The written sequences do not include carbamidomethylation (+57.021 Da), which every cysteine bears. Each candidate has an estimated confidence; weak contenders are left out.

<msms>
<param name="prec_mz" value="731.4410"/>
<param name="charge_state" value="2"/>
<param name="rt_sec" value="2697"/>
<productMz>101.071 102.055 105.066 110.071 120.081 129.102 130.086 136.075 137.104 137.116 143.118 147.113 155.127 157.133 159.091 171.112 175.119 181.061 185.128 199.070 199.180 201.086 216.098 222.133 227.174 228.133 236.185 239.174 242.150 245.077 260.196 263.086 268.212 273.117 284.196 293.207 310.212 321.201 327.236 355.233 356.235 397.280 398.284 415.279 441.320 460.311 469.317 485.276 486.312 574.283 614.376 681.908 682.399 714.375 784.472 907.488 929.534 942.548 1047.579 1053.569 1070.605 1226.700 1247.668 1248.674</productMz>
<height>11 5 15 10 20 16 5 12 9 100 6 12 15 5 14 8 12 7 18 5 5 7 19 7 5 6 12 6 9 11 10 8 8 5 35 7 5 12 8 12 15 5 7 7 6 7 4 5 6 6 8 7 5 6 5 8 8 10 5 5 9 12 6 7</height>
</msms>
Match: VK[Label:13C(6)15N(2)]GVQSAAVQAFLK[Label:13C(6)15N(2)] - 99%
Mods: a heavy SILAC label on K2 and a heavy SILAC label on K14
Chemical formula: C54[13C]12H112N14[15N]4O18
Calculated monoisotopic mass: 1460.8686 Da
Precursor error: -0.8 ppm
Intensity explained: 36%
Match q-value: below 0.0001
Protein: Protein SPT2 homolog (SPTY2D1, Q68D10)
Protein's organism: Homo sapiens
Neutral mass: 1460.867 Da
What each peak is: imm. Q at 101.071 | imm. F at 120.081 | y1-H2O at 137.116 | y1 at 155.127 | b2 at 236.185 | y2 at 268.212 | b3 at 293.207 | y3 at 415.279 | y4 at 486.312 | y5 at 614.376 | y13²⁺ at 681.908 | y7 at 784.472 | y9 at 942.548 | y10-NH3 at 1053.569 | y10 at 1070.605 | y12 at 1226.700

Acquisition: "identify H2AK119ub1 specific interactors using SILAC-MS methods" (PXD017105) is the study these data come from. Sample from Homo sapiens. Sample details: strain: HEK293T; material: nuclear extract pull-down; extract: mononucleosome pull-down, in-gel digest; bait: H2AK119ub1 mononucleosome and unmodified H2A mononucleosome mixed. Protease: trypsin. Instrument used: Q Exactive. Fragmentation used: HCD.